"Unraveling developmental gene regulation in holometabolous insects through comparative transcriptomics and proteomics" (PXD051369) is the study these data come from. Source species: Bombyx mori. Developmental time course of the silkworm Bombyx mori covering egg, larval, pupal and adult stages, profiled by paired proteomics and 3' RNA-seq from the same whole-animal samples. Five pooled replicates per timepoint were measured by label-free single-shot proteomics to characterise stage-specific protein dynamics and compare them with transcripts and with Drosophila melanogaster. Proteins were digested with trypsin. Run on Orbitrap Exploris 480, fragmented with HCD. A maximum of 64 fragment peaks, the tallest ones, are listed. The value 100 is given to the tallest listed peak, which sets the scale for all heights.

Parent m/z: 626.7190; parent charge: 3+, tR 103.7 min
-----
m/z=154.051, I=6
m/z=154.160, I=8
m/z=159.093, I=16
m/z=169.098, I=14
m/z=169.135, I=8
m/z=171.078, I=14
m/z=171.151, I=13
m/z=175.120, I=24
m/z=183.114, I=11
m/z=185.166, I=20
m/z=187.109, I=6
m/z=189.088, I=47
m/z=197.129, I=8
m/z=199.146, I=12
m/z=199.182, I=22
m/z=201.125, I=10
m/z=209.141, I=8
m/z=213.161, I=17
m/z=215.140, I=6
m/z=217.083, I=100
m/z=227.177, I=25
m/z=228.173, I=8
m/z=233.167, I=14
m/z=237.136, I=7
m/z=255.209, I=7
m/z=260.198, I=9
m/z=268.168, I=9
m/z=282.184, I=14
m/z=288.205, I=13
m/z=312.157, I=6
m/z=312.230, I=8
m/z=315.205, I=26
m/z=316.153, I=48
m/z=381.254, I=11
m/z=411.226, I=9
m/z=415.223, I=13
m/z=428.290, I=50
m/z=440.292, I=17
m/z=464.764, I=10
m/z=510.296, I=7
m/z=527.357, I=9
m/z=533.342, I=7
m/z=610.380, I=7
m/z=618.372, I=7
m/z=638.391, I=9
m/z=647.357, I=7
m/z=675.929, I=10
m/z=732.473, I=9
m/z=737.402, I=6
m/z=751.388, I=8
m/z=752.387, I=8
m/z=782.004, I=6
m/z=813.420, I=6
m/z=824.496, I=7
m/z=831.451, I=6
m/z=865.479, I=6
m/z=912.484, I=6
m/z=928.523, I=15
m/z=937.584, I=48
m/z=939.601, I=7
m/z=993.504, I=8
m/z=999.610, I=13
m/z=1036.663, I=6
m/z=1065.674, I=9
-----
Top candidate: SEVVIVSVKPDVVVPALK, firm
Modified residues: none; Molecular formula: C87H152N20O25; Calculated monoisotopic mass: 1877.1238 Da; Share of listed intensity explained: 61%; Bond coverage: 9 of 17; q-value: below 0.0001; Observed mass: 1877.135 Da
Assignments:
-----
m/z=154.051, I=6 ?
m/z=154.160, I=8 ?
m/z=159.093, I=16 ?
m/z=169.098, I=14 int. PA
m/z=169.135, I=8 int. VP-CO
m/z=171.078, I=14 ?
m/z=171.151, I=13 int. VV-CO
m/z=175.120, I=24 ?
m/z=183.114, I=11 ?
m/z=185.166, I=20 int. VI-CO
m/z=187.109, I=6 int. VS
m/z=189.088, I=47 a2
m/z=197.129, I=8 int. VP
m/z=199.146, I=12 int. VV
m/z=199.182, I=22 ?
m/z=201.125, I=10 ?
m/z=209.141, I=8 ?
m/z=213.161, I=17 int. VI
m/z=215.140, I=6 ?
m/z=217.083, I=100 b2
m/z=227.177, I=25 ?
m/z=228.173, I=8 int. VK
m/z=233.167, I=14 ?
m/z=237.136, I=7 ?
m/z=255.209, I=7 ?
m/z=260.198, I=9 y2
m/z=268.168, I=9 int. VPA
m/z=282.184, I=14 int. PAL
m/z=288.205, I=13 ?
m/z=312.157, I=6 int. PDV
m/z=312.230, I=8 int. VVI
m/z=315.205, I=26 int. SVK
m/z=316.153, I=48 b3
m/z=381.254, I=11 int. VPAL
m/z=411.226, I=9 int. PDVV
m/z=415.223, I=13 b4
m/z=428.290, I=50 y4
m/z=440.292, I=17 ?
m/z=464.764, I=10 ?
m/z=510.296, I=7 b5-H2O
m/z=527.357, I=9 y5
m/z=533.342, I=7 y10²⁺
m/z=610.380, I=7 ?
m/z=618.372, I=7 ?
m/z=638.391, I=9 ?
m/z=647.357, I=7 ?
m/z=675.929, I=10 y13²⁺
m/z=732.473, I=9 y14²⁺
m/z=737.402, I=6 ?
m/z=751.388, I=8 ?
m/z=752.387, I=8 ?
m/z=782.004, I=6 y15²⁺
m/z=813.420, I=6 ?
m/z=824.496, I=7 ?
m/z=831.451, I=6 ?
m/z=865.479, I=6 ?
m/z=912.484, I=6 ?
m/z=928.523, I=15 ?
m/z=937.584, I=48 y9
m/z=939.601, I=7 ?
m/z=993.504, I=8 ?
m/z=999.610, I=13 ?
m/z=1036.663, I=6 ?
m/z=1065.674, I=9 y10
-----